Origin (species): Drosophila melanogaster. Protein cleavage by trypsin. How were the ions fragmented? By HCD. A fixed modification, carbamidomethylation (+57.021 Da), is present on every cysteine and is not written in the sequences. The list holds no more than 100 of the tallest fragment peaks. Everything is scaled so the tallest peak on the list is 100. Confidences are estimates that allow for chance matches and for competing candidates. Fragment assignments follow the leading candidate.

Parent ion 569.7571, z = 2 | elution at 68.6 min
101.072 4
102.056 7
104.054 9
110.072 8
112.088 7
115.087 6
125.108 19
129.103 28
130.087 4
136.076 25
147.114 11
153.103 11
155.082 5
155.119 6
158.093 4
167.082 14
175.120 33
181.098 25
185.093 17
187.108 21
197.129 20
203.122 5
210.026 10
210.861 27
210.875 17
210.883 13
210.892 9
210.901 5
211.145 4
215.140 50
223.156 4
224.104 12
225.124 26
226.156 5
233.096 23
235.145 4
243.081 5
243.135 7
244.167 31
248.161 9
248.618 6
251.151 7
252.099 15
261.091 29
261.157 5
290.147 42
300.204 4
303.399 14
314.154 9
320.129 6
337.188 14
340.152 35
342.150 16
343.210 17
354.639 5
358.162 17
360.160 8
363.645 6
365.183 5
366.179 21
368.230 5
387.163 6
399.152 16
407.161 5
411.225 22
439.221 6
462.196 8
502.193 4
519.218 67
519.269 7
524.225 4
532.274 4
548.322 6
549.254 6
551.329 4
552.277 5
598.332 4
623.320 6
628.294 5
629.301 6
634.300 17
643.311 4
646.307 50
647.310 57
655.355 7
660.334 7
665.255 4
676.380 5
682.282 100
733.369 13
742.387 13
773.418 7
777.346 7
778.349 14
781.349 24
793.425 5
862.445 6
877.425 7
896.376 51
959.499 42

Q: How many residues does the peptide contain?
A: Its length is 10 residues.

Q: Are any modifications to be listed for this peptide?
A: No, none to report.

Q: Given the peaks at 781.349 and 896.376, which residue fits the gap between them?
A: The observed gap, 115.027, agrees with the residue mass of aspartate (D), 115.027.

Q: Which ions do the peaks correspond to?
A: 175.120 = y1 +R, 290.147 = y2 +D, 462.196 = y4 +GD, 519.218 = y5 +G, 682.282 = y6 +Y, 781.349 = y7 +V, 896.376 = y8 +D, 243.135 = b2 +EL, 358.162 = b3 +D, 158.093 = y1-NH3, 387.163 = y3-H2O, 502.193 = y5-NH3, 665.255 = y6-NH3, 225.124 = b2-H2O, 340.152 = b3-H2O, 439.221 = b4-H2O, 102.056 = a1, 215.140 = a2, 112.088 = R-NH3 immonium, 136.076 = Y immonium

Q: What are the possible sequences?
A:
#1 ELDVYGGDDR (confident, 99%)
Looks chimeric with: EMVMPGEDTK, charge 2, m/z 568.76; its peaks: 147.114 = y1, 248.161 = y2, 261.091 = b2, 360.160 = b3, 549.254 = y5, 646.307 = y6, 777.346 = y7